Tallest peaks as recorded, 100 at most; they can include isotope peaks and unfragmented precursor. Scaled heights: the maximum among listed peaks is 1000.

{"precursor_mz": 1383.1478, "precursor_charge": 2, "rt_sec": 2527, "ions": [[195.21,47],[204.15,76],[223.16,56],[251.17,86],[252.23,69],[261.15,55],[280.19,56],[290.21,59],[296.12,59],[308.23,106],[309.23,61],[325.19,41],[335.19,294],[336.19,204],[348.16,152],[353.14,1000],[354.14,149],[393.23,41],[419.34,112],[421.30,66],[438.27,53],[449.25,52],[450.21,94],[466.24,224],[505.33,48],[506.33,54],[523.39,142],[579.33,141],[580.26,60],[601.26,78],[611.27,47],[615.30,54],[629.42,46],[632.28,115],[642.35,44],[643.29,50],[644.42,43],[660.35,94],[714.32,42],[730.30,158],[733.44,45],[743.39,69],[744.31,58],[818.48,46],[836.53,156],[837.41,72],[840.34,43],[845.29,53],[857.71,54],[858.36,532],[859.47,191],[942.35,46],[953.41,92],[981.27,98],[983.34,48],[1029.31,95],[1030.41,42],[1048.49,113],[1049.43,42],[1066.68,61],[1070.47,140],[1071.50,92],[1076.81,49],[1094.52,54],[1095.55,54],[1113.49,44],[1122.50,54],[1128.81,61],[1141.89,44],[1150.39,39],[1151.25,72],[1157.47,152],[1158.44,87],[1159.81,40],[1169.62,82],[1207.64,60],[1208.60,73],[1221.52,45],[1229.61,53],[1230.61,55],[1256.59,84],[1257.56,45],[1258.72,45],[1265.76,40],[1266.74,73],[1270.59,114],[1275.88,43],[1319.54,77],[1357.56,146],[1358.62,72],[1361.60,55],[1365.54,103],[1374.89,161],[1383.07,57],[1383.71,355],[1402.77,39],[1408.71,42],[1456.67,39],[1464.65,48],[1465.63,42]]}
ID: none found
Precursor neutral mass: 2764.281 Da

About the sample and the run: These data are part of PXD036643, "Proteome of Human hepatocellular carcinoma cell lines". The biological material was derived from Homo sapiens. Sample details: run type: fraction series; strain: HCCLM3; material: cultured cells; health: hepatocellular carcinoma; medium: DMEM with 10% fetal bovine serum; extract: whole-cell lysate tryptic peptides, high-pH reversed-phase fractionated; fraction: 5. Enzyme used for proteolysis: trypsin. MS/MS on Q Exactive HF, fragmentation by HCD. Fragments were measured at unit resolution, so match them within 0.5 m/z.